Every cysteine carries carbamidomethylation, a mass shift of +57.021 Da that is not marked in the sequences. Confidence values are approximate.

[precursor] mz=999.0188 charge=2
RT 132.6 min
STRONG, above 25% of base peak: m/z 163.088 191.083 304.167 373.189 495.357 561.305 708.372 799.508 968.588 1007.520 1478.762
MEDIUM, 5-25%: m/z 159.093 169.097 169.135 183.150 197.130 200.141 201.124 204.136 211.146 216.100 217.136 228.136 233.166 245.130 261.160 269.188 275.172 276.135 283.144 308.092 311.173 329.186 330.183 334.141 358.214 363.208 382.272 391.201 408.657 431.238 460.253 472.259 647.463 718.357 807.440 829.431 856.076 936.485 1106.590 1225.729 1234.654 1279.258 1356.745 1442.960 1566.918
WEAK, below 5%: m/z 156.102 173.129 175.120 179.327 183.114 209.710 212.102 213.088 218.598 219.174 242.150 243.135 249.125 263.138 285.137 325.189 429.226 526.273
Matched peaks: 204.136 y2, 275.172 y3, 460.253 y5, 561.305 y6, 708.372 y7, 807.440 y8, 936.485 y9, 1007.520 y10, 1106.590 y11, 1234.654 y12, 1478.762 y14, 191.083 b1, 304.167 b2, 391.201 b3, 373.189 b3-H2O, 163.088 a1, 363.208 a3, 173.129 int. LS-CO, 183.114 int. LS-H2O, 200.141 int. QV-CO, 201.124 int. LS, 216.100 int. SQ, 217.136 int. PF-CO, 228.136 int. QV, 245.130 int. PF, 249.125 int. FT, 276.135 int. FQ, 311.173 int. LSQ-H2O, 329.186 int. LSQ, 472.259 int. PFQV
Proposed sequence: [+43.0058]-FLSQPFQVAEVFTGQAGK (0.90)
Error: +8.8 ppm; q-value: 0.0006; Source protein: ATP synthase subunit beta (IscW_ISCW012509, B7QE46); Location: 498-515; Taxon: Ixodes scapularis; Order not shown by the fragments: P5-F6, G14-Q15, G17-K18

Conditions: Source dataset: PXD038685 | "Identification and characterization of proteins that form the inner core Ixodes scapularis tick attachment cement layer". The study covers Ixodes scapularis and Oryctolagus cuniculus. Sample details: extract: urea protein extract, trypsin digest. Proteins were cut into peptides with trypsin. Spectra from Q Exactive HF.